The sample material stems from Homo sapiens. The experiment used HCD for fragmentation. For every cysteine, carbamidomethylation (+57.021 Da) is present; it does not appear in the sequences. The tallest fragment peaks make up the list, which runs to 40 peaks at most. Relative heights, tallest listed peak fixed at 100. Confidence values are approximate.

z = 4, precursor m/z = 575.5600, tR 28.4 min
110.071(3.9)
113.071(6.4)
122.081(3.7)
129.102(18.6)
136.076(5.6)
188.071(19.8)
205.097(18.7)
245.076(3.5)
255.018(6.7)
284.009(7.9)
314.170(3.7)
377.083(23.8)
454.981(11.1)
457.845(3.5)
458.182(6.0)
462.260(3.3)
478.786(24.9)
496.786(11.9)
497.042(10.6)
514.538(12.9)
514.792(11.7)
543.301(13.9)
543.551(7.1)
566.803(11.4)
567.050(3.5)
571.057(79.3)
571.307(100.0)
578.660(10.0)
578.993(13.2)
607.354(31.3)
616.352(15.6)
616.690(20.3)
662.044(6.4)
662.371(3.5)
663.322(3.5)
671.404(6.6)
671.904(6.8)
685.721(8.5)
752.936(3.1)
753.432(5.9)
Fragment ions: imm. H 110.07 | imm. Y 136.08 | b2+ 245.08 | y8++ 478.79 | y16++++ 496.79 | y9++ 543.30 | parent-H2O++++ 571.06 | parent-NH3++++ 571.31 | y14+++ 578.66 | y14+++ 13C 578.99 | y10++ 607.35 | y15+++ 616.35 | y15+++ 13C 616.69 | y16+++ 662.04 | b11-H2O++ 663.32 | y11++ 671.40 | y11++ 13C 671.90 | y17+++ 685.72 | y12++ 752.94
Match: EDAHLTQYKKEPVTTRQVR
Probability: 0.99
Other contenders: none in contention
Modified residues: none | Chemical formula: C99H163N31O32 | Intensity explained: 65% | Organism: Homo sapiens | Precursor neutral mass: 2298.211 Da | Order not fixed by the main ion series: E1-D2, T6-Q7, P12-R19